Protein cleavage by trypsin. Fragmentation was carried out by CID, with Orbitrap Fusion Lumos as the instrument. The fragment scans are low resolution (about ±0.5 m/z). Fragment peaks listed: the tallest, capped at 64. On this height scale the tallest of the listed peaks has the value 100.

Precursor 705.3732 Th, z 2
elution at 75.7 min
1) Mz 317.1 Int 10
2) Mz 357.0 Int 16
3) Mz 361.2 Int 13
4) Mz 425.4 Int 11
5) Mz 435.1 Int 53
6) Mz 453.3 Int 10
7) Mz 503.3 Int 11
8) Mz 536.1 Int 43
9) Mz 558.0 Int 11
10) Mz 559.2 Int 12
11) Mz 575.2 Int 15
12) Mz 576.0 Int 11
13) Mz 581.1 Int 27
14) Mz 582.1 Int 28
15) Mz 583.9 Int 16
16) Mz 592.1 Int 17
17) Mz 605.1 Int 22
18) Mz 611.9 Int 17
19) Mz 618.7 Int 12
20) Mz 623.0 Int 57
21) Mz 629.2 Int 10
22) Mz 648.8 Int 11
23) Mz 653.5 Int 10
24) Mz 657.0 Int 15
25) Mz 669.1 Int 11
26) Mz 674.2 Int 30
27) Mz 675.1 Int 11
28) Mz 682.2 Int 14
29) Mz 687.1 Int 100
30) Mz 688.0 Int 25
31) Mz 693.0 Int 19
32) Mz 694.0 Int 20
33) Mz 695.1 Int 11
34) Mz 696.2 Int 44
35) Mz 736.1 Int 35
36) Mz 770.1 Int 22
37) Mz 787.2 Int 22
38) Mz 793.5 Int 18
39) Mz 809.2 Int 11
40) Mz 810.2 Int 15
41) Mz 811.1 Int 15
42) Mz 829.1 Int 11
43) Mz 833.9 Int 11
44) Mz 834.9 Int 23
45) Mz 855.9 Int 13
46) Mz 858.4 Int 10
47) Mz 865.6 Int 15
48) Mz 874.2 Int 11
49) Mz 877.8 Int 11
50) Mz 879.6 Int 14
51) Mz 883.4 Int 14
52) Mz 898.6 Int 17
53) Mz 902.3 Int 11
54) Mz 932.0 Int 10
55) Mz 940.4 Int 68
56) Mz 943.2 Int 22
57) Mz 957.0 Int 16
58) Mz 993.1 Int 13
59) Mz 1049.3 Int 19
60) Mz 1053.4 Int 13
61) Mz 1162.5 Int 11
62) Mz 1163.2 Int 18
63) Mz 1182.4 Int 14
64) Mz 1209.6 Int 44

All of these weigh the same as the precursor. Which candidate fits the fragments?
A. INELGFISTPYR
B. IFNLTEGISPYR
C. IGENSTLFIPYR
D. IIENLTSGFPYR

A
Compare the matched b and y ions: 14 for A, 3 for B, 3 for C and 5 for D.

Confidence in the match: confident, 99%
Fragment annotation:
357.0	b3
435.1	y3
536.1	y4
623.0	y5
648.8	y11(2+)
674.2	b6
675.1	b6 iso1
696.2	precursor-H2O(2+)
736.1	y6
787.2	b7
874.2	b8
883.4	y7
940.4	y8
1053.4	y9
1182.4	y10